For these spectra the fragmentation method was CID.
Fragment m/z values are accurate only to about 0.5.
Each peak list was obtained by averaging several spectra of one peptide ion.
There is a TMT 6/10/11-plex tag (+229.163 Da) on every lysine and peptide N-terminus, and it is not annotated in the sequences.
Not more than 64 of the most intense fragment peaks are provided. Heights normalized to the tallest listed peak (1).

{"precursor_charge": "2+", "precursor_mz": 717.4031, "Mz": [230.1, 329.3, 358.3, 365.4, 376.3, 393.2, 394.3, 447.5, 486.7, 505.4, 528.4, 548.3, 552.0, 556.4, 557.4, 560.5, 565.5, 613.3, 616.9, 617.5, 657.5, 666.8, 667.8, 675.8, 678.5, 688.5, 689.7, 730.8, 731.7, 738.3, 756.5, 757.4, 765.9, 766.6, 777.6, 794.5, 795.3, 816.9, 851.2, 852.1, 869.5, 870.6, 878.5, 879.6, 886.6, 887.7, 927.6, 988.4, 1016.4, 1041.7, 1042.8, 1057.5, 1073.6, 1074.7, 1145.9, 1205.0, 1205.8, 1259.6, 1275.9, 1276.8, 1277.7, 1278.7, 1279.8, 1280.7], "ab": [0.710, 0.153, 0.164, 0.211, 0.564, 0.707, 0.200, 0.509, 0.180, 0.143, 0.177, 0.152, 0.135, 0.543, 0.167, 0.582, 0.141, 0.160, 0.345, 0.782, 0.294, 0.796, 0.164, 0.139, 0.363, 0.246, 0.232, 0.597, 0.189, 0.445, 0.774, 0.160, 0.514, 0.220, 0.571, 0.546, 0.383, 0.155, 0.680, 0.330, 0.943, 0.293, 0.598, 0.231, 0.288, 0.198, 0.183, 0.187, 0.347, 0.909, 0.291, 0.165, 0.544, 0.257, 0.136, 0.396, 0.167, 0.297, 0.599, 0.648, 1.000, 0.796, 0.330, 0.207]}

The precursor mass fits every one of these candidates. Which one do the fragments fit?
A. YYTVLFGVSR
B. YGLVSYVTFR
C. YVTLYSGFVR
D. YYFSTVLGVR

A. A count of matched b and y ions gives 13 for A, 3 for B, 5 for C and 6 for D.

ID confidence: 0.99
Assigned peaks: y5 = 565.5, y6 +L = 678.5, y7 +V = 777.6, y8 +T = 878.5, y9 +Y = 1041.7, b1 +Y = 393.2, b2 +Y = 556.4, b3 +T = 657.5, b4 +V = 756.5, b5 +L = 869.5, b6 +F = 1016.4, b7 +G = 1073.6, b9 +VS = 1259.6, y5-NH3 = 548.3, a1 = 365.4, a2 = 528.4, b1 iso1 = 394.3, b2 iso1 = 557.4, b4 iso1 = 757.4, b5 iso1 = 870.6, y8 iso1 = 879.6, y9 iso1 = 1042.8, b7 iso1 = 1074.7